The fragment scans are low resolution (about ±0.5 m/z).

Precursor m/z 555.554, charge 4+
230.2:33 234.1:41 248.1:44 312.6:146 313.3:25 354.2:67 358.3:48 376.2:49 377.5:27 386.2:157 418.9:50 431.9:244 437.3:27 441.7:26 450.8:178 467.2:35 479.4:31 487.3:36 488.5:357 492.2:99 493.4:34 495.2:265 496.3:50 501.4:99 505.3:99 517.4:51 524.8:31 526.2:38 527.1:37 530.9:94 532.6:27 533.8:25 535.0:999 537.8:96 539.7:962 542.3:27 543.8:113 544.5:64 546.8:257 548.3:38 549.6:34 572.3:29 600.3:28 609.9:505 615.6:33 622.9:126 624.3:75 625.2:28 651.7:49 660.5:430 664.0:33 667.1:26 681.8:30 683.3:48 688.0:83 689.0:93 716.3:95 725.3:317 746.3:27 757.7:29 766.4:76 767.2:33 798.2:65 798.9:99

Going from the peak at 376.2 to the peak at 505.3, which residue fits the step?
Gap: 129.1 | Match: glutamate (E) | Residue mass: 129.0

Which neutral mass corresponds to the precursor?
M = (m/z − 1.00728) × 4 = 2218.187 Da.

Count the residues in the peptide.
A total of 12 residues.

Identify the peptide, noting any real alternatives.
(tmt)-QHEM(ox)ETNELK(tmt)EK(tmt), secure

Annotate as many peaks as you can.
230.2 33 n/a
234.1 41 n/a
248.1 44 n/a
312.6 146 b3++
313.3 25 n/a
354.2 67 n/a
358.3 48 n/a
376.2 49 y1
377.5 27 n/a
386.2 157 b4++
418.9 50 n/a
431.9 244 y3++
437.3 27 n/a
441.7 26 n/a
450.8 178 b5++
467.2 35 n/a
479.4 31 n/a
487.3 36 n/a
488.5 357 y4++
492.2 99 b6-H2O++
493.4 34 n/a
495.2 265 b2
496.3 50 b2 isotope
501.4 99 b6++
505.3 99 y2
517.4 51 n/a
524.8 31 n/a
526.2 38 n/a
527.1 37 n/a
530.9 94 n/a
532.6 27 n/a
533.8 25 n/a
535.0 999 n/a
537.8 96 n/a
539.7 962 n/a
542.3 27 n/a
543.8 113 n/a
544.5 64 n/a
546.8 257 n/a
548.3 38 n/a
549.6 34 n/a
572.3 29 n/a
600.3 28 n/a
609.9 505 y6++
615.6 33 n/a
622.9 126 b8++
624.3 75 b3
625.2 28 b3 isotope
651.7 49 n/a
660.5 430 y7++
664.0 33 n/a
667.1 26 n/a
681.8 30 n/a
683.3 48 n/a
688.0 83 n/a
689.0 93 n/a
716.3 95 n/a
725.3 317 y8++
746.3 27 n/a
757.7 29 n/a
766.4 76 n/a
767.2 33 n/a
798.2 65 n/a
798.9 99 y9++

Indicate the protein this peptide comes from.
Styryl dye vacuolar localization protein 3 (SVL3, Q03088), residues 396 to 407.

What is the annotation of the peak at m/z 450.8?
The peak at m/z 450.8 is assigned to b5++, which represents the first 5 residues (QHEME), charge 2+.

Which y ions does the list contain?
y1, y2, y3, y4, y6, y7, y8 and y9.

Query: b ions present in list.
b2, b3, b4, b5, b6 and b8.